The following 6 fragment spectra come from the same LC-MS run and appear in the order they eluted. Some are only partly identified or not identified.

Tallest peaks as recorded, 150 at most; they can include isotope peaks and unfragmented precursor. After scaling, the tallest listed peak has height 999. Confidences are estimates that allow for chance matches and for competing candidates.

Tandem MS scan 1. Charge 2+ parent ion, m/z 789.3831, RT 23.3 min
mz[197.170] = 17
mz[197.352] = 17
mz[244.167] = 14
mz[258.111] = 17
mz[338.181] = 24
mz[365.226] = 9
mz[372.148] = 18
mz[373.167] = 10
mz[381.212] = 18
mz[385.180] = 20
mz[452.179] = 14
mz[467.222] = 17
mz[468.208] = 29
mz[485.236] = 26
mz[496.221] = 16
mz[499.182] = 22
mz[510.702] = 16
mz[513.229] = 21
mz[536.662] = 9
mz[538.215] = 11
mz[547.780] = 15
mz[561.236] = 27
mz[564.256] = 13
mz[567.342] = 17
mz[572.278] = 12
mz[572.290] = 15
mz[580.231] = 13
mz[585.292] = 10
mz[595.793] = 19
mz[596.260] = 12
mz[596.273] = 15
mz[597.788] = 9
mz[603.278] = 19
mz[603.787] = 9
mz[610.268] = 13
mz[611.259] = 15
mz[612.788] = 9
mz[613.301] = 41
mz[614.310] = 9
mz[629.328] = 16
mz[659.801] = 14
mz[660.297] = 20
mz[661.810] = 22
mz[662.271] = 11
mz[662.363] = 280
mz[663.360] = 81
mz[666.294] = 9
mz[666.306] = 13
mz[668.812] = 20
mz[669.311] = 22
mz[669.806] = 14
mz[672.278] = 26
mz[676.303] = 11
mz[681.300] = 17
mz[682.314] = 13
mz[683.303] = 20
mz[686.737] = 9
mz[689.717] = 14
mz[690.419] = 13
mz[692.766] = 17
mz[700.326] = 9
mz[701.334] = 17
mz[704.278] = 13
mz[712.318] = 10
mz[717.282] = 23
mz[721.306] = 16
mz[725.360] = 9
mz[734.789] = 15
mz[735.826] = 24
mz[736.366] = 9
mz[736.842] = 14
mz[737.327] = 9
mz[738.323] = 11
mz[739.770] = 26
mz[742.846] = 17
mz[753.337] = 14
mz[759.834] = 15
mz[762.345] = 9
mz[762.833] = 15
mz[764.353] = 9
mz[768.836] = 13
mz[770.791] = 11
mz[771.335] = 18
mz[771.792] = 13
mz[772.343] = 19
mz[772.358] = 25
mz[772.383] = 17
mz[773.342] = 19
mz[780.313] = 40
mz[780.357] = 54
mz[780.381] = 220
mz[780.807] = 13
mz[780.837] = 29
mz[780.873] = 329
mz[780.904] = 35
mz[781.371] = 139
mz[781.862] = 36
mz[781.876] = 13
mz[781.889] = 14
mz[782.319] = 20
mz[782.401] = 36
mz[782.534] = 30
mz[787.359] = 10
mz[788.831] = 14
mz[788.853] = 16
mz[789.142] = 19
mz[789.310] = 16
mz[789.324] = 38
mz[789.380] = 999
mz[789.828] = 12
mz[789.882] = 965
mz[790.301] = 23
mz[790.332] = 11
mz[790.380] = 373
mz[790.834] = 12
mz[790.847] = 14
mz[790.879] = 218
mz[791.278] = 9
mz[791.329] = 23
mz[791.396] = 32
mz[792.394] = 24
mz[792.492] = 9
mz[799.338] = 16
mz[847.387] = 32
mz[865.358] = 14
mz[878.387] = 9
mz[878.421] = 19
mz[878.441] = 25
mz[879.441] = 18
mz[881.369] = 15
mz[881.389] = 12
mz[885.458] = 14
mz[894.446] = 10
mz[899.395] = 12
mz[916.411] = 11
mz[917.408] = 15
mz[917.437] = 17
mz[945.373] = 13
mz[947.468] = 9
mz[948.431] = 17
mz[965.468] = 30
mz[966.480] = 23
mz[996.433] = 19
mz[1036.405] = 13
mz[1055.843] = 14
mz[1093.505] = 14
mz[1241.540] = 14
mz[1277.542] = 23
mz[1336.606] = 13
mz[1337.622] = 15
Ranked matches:
1) QLNEQSSEPNIYR - 99%
Fragment annotation: int EQ (258.111) | y2 (338.181) | b4-H2O (467.222) | b4-NH3 (468.208) | b4 (485.236) | b5-NH3 (596.273) | y10-NH3++ (603.278) | b5 (613.301) | b5 M+1 (614.310) | y11-H2O++ (659.801) | y11-NH3++ (660.297) | y5 (662.363) | y5 M+1 (663.360) | y11++ (668.812) | y11++ M+1 (669.311) | b6-H2O (682.314) | b6-NH3 (683.303) | b6 (700.326) | y12++ (725.360) | p-H2O++ (780.381) | p-NH3++ (780.873) | p-NH3++ M+1 (781.371) | p-NH3++ M+2 (781.876) | b7 (787.359) | p++ (789.380) | p++ M+1 (789.882) | p++ M+2 (790.380) | p++ M+3 (790.879) | y6 (791.396) | y6 M+1 (792.394) | y7 (878.441) | y7 M+1 (879.441) | b8 (916.411) | y8-H2O (947.468) | y8-NH3 (948.431) | y8 (965.468) | y8 M+1 (966.480) | b9-NH3 (996.433) | y11 (1336.606)

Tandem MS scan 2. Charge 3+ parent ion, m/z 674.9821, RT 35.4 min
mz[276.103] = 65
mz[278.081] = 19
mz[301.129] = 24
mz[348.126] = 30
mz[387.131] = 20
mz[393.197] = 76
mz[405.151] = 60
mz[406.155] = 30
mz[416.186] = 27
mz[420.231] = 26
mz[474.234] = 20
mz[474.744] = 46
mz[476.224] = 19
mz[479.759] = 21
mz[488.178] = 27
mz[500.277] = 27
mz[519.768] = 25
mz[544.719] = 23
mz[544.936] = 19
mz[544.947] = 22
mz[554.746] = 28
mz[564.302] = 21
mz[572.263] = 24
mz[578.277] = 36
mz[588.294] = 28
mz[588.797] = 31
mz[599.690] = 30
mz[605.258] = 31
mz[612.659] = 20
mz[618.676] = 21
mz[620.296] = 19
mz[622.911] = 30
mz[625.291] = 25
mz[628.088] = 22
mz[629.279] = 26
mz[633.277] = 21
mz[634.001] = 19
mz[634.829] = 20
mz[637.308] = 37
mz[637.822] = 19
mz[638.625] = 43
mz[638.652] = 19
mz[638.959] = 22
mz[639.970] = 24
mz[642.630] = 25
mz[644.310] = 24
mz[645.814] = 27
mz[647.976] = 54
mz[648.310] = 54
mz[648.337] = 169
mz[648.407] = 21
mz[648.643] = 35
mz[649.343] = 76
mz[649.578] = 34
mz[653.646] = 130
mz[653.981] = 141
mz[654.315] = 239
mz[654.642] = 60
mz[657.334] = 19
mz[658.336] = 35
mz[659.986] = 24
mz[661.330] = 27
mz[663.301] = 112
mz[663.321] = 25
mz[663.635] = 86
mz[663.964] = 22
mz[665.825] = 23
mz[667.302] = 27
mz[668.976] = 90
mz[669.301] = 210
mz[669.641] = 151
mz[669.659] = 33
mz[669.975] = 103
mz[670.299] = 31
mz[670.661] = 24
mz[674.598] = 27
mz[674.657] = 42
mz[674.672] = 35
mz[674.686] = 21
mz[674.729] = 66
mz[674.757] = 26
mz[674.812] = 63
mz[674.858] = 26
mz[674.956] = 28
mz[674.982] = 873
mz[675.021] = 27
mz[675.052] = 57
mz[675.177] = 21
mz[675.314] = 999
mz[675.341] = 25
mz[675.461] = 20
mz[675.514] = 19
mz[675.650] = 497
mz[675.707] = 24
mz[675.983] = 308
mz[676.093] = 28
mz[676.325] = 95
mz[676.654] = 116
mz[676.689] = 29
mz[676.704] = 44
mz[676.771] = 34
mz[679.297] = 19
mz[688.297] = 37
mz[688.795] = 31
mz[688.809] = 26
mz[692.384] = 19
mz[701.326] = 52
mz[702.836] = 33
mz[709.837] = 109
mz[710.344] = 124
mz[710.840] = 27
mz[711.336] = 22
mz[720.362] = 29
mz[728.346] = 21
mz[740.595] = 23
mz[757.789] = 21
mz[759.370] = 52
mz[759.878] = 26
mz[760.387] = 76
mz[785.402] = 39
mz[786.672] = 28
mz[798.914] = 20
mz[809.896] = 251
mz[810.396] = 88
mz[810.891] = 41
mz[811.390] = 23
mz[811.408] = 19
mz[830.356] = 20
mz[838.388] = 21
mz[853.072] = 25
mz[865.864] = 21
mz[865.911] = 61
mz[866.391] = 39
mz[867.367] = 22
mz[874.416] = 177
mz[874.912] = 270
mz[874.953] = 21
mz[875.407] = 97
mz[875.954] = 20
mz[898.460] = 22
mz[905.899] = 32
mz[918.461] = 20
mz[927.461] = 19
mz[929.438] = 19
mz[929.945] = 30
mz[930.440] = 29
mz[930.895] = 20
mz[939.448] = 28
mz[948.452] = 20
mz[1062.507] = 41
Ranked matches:
1) M[Oxidation]QETVQS[Formyl]INYHPFEQK - 90%
Fragment annotation: b2 (276.103) | b3-H2O (387.131) | y6++ (393.197) | b3 (405.151) | b3 M+1 (406.155) | b4-H2O (488.178) | y9++ (588.294) | y9++ M+1 (588.797) | b5 (605.258) | y10-NH3++ (637.308) | y10++ (645.814) | y5 (648.337) | y5 M+1 (649.343) | p-CH4SO+++ (653.646) | p-CH4SO+++ M+1 (653.981) | p-CH4SO+++ M+2 (654.315) | p-H2O+++ (668.976) | p-NH3+++ (669.301) | p-NH3+++ M+1 (669.641) | p-NH3+++ M+2 (669.975) | p+++ (674.982) | b11-H2O++ (679.297) | b11++ (688.297) | b11++ M+1 (688.795) | y11-NH3++ (701.326) | y11++ (709.837) | y11++ M+1 (710.344) | y11++ M+2 (710.840) | y11++ M+3 (711.336) | y12++ (759.370) | y12++ M+1 (759.878) | y6 (785.402) | y13++ (809.896) | y13++ M+1 (810.396) | y13++ M+2 (810.891) | y13++ M+3 (811.390) | b14-H2O++ (865.864) | y14-NH3++ (865.911) | y14++ (874.416) | y14++ M+1 (874.912) | y14++ M+2 (875.407) | y15-H2O++ (929.438) | y15-NH3++ (929.945) | y15-NH3++ M+1 (930.440) | y7 (948.452) | y8 (1062.507)

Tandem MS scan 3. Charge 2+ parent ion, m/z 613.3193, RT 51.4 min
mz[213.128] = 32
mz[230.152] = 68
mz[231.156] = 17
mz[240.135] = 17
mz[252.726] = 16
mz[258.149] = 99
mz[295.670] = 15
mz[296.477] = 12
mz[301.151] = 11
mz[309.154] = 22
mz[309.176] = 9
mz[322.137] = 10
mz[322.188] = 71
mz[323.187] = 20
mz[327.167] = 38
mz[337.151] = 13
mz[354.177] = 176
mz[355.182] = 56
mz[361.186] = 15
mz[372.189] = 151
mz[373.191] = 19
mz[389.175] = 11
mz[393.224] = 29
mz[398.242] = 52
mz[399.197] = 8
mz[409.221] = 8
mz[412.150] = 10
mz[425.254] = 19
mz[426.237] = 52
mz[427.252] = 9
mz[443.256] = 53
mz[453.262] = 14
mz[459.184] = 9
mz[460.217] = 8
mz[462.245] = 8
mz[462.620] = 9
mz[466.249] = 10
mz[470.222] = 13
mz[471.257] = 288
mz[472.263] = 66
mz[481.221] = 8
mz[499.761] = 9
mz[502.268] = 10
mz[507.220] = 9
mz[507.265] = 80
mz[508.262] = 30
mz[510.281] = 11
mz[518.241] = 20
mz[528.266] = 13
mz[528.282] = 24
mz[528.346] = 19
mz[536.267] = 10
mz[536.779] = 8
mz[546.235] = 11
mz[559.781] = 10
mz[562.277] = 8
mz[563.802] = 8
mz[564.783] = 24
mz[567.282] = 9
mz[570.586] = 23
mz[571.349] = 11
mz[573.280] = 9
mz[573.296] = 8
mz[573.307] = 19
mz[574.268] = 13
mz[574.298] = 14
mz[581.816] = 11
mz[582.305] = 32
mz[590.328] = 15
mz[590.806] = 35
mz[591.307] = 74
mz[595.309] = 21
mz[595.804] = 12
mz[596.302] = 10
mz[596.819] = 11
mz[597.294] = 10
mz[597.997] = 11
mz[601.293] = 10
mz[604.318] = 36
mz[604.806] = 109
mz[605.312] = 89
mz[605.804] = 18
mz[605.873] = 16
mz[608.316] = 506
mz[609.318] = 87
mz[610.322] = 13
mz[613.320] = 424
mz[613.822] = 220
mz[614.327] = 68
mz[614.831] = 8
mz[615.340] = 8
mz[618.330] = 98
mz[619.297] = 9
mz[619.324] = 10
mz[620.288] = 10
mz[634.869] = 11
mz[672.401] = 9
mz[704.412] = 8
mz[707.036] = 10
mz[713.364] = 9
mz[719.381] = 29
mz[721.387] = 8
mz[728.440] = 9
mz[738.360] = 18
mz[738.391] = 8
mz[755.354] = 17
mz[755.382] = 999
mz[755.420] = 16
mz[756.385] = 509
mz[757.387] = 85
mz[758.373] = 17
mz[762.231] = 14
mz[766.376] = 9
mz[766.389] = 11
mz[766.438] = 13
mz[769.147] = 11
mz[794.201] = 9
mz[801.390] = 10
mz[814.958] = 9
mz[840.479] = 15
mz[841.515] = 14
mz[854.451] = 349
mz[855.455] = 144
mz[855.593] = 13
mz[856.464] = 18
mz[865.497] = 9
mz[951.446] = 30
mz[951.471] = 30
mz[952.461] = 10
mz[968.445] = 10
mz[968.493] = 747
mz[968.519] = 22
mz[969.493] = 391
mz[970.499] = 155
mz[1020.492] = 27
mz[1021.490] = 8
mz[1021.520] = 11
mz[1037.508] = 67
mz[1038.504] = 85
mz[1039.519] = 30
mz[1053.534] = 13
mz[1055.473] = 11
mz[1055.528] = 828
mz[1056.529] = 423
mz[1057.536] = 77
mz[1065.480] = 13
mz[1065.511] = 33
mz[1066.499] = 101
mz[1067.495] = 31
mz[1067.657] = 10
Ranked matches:
1) [Carbamidomethyl]-ISNVFTNAFR - 85%
2) none of these - 15%
Fragment annotation: a2 (230.152) | a2 M+1 (231.156) | b2-H2O (240.135) | b2 (258.149) | int SNV (301.151) | y2 (322.188) | b3-H2O (354.177) | b3-H2O M+1 (355.182) | int NVF (361.186) | b3 (372.189) | b3 M+1 (373.191) | y3 (393.224) | b4 (471.257) | b4 M+1 (472.263) | y4 (507.265) | y9++ (528.266) | a5 (590.328) | b5-NH3 (601.293) | p-H2O++ (604.318) | p-NH3++ (604.806) | p-NH3++ M+1 (605.312) | y5 (608.316) | y5 M+1 (609.318) | y5 M+2 (610.322) | p++ (613.320) | p++ M+1 (613.822) | p++ M+2 (614.327) | p++ M+3 (614.831) | b5 (618.330) | b6 (719.381) | y6-NH3 (738.360) | y6 (755.382) | y6 M+1 (756.385) | y6 M+2 (757.387) | y7 (854.451) | y7 M+1 (855.455) | y7 M+2 (856.464) | y8-NH3 (951.471) | y8 (968.493) | y8 M+1 (969.493) | y8 M+2 (970.499) | y9-H2O (1037.508) | y9-NH3 (1038.504) | y9 (1055.528) | y9 M+1 (1056.529) | y9 M+2 (1057.536)

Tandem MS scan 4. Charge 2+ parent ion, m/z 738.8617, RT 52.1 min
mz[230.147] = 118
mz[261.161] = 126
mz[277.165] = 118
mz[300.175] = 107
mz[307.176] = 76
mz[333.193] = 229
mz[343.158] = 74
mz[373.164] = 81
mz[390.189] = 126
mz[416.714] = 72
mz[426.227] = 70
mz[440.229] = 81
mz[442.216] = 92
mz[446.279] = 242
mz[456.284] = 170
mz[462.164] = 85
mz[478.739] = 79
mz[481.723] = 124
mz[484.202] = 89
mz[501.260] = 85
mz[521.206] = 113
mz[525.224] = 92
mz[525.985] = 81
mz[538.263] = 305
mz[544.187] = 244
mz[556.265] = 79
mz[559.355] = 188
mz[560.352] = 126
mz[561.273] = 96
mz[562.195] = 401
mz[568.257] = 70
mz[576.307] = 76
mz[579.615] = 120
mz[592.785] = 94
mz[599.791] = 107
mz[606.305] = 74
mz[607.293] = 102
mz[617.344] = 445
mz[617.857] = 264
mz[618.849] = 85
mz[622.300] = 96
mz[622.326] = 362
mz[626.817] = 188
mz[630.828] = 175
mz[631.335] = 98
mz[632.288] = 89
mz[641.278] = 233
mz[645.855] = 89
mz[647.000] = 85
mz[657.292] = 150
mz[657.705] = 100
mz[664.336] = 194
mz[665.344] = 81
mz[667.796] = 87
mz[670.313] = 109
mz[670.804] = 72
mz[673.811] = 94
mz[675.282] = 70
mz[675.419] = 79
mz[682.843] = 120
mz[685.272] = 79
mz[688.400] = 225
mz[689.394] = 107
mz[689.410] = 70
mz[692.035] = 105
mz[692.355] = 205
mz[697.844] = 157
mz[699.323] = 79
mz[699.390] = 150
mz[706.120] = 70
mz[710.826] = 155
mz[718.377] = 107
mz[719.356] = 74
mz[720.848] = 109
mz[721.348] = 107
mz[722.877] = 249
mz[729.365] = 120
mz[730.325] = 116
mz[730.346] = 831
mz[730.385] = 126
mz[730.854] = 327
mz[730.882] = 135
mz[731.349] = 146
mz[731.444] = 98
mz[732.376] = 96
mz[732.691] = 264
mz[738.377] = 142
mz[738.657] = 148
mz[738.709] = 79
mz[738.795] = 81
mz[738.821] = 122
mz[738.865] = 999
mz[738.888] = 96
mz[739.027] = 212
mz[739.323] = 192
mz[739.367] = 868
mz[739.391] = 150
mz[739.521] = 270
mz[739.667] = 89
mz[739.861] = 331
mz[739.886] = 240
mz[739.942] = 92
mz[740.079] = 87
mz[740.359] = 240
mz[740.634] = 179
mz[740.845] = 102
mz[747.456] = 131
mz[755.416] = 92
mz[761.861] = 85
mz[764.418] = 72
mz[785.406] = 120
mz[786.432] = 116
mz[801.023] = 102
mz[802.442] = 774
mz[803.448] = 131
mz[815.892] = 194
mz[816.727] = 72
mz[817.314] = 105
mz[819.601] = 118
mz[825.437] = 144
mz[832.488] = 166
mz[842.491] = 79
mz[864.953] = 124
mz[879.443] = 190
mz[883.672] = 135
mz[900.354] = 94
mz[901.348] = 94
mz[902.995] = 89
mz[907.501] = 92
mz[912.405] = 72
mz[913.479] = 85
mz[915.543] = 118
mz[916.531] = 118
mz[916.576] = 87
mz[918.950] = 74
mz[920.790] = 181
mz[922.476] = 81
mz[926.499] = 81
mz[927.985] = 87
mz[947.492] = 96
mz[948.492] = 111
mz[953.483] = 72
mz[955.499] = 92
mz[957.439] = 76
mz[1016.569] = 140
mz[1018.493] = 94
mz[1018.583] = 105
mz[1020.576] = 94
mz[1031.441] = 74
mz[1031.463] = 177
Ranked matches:
1) TDEDTLNEILASR - 99%
Fragment annotation: y3 (333.193) | y4 (446.279) | b5-H2O (544.187) | y5 (559.355) | b5 (562.195) | y11-NH3++ (622.300) | y11++ (630.828) | y11++ M+1 (631.335) | b6 (675.282) | y6 (688.400) | p-NH3++ (730.346) | p++ (738.865) | y7-NH3 (785.406) | y7 (802.442) | y7 M+1 (803.448) | b8-H2O (900.354) | b8-NH3 (901.348) | y8 (915.543) | y9 (1016.569) | b9 (1031.463)

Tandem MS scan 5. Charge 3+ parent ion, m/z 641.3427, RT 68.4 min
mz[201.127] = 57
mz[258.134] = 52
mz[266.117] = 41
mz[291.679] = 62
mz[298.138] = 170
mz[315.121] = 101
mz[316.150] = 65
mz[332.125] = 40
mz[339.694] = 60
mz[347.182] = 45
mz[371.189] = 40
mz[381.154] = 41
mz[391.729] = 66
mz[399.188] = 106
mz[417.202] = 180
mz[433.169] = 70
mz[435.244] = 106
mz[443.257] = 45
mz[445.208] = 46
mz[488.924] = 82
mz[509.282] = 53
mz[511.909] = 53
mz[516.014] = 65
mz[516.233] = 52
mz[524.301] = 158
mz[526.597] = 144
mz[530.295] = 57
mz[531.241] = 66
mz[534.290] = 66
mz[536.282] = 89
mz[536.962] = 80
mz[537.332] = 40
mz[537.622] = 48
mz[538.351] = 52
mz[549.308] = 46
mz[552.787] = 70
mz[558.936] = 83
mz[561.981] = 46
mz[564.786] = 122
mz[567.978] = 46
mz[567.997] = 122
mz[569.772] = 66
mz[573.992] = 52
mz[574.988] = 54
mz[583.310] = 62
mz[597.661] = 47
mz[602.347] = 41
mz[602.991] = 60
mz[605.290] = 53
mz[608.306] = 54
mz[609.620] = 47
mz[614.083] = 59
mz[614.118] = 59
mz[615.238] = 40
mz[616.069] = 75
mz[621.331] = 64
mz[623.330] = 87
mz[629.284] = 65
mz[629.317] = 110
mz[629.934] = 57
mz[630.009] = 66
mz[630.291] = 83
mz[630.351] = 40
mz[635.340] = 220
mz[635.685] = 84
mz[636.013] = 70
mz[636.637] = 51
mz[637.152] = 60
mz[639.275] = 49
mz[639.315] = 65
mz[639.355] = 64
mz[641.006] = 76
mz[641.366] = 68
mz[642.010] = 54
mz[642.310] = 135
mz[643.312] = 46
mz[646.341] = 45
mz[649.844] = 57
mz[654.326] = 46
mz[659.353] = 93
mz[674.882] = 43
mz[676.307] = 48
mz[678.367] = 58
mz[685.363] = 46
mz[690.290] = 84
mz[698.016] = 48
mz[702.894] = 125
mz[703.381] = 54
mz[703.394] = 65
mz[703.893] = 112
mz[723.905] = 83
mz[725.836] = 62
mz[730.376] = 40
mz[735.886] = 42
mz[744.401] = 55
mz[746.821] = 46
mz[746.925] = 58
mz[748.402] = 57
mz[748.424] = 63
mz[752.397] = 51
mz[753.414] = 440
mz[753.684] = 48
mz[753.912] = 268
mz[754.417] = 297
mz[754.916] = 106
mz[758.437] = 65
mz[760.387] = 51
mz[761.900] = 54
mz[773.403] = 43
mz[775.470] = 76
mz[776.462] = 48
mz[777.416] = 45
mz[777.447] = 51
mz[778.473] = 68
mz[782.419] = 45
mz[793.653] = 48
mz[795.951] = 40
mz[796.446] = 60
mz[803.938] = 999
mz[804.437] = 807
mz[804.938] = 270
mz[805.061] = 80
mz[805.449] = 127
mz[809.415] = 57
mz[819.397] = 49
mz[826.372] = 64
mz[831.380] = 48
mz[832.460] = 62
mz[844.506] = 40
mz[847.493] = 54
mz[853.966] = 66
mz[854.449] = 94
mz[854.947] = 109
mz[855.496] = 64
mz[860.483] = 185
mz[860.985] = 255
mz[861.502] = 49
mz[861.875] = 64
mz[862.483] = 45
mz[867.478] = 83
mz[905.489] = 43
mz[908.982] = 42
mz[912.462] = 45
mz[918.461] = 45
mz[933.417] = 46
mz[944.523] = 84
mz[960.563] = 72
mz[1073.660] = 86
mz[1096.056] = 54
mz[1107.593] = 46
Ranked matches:
1) DSITTW[Oxidation]EILAVSLSDKK - 70%
2) none of these - 30%
Fragment annotation: b3-H2O (298.138) | b3 (316.150) | b4-H2O (399.188) | b4 (417.202) | int W[Oxidation]EI (445.208) | y10++ (537.332) | y15+++ (573.992) | p-H2O+++ (635.340) | y12++ (702.894) | y12++ M+1 (703.394) | y13-H2O++ (744.401) | y13++ (753.414) | y13++ M+1 (753.912) | y13++ M+2 (754.417) | y13++ M+3 (754.916) | y7-H2O (758.437) | y7 (776.462) | y14++ (803.938) | y14++ M+1 (804.437) | y14++ M+2 (804.938) | y8 (847.493) | y15++ (860.483) | y15++ M+1 (860.985) | y9 (960.563) | y10 (1073.660)

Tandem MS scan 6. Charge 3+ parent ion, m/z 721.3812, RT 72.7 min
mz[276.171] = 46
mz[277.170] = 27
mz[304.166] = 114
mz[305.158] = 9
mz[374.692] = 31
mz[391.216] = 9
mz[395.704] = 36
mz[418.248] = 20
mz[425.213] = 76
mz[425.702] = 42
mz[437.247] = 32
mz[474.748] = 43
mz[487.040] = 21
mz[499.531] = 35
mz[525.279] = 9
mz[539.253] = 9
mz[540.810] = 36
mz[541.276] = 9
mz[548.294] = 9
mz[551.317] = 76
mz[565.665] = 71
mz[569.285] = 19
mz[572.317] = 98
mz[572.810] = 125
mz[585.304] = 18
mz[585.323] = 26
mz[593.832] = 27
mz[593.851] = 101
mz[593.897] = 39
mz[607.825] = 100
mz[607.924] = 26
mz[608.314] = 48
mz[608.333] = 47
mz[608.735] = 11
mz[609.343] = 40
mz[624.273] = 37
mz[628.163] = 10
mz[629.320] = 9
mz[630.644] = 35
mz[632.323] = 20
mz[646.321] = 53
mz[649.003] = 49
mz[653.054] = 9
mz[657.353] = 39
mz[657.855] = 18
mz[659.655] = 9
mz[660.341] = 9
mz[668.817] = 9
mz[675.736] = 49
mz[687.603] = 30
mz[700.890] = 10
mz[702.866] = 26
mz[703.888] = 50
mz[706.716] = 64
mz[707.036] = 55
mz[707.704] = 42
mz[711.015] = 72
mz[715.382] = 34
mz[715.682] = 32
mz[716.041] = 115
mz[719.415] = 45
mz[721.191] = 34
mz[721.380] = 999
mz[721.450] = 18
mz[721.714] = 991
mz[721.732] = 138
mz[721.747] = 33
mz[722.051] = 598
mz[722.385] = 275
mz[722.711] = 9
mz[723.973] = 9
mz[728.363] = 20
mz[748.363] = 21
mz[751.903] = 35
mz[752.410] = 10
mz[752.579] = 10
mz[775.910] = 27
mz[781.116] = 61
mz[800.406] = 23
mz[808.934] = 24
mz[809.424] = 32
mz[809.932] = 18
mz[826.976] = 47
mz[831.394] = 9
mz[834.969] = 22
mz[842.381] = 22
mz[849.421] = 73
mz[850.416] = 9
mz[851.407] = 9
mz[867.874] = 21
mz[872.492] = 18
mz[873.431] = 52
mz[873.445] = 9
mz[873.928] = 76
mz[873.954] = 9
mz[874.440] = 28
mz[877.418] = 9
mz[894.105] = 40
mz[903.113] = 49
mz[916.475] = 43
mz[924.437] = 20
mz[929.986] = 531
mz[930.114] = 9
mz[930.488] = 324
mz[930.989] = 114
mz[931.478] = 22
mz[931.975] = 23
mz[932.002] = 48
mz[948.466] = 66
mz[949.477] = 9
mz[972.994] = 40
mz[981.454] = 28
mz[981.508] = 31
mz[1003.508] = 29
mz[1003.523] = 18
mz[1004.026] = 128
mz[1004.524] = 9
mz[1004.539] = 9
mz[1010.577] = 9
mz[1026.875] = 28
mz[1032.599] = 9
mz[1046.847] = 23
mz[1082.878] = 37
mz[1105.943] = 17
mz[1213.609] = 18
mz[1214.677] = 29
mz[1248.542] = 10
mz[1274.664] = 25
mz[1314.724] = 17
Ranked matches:
1) [Carbamidomethyl]-VFLENVIRDAVTYTEHAK - 45%
2) [Carbamidomethyl]-VFLENVLRDAVTYTEHAK - 45%
3) none of these - 10%
Fragment annotation for the first candidate: a2 (276.171) | b2 (304.166) | y6++ (374.692) | y7++ (425.213) | y8++ (474.748) | b9++ (572.317) | y5 (585.304) | b10++ (607.825) | b11++ (657.353) | b11++ M+1 (657.855) | b5 (660.341) | p-H2O+++ (715.382) | p+++ (721.380) | p+++ M+1 (721.714) | p+++ M+2 (722.051) | p+++ M+3 (722.385) | y6 (748.363) | y13++ (751.903) | y13++ M+1 (752.410) | y14-NH3++ (800.406) | y14++ (808.934) | y7-H2O (831.394) | y7 (849.421) | b7 (872.492) | y15++ (873.431) | y15++ M+1 (873.928) | y16++ (929.986) | y16++ M+1 (930.488) | y16++ M+2 (930.989) | y8 (948.466) | y8 M+1 (949.477) | b16++ (972.994) | y17++ (1003.523) | b8-H2O (1010.577) | b10 (1214.677)

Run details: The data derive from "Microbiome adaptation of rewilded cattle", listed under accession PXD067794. This sample is of Bos taurus origin. Cleavage enzyme: trypsin. Acquisition was done on timsTOF Pro.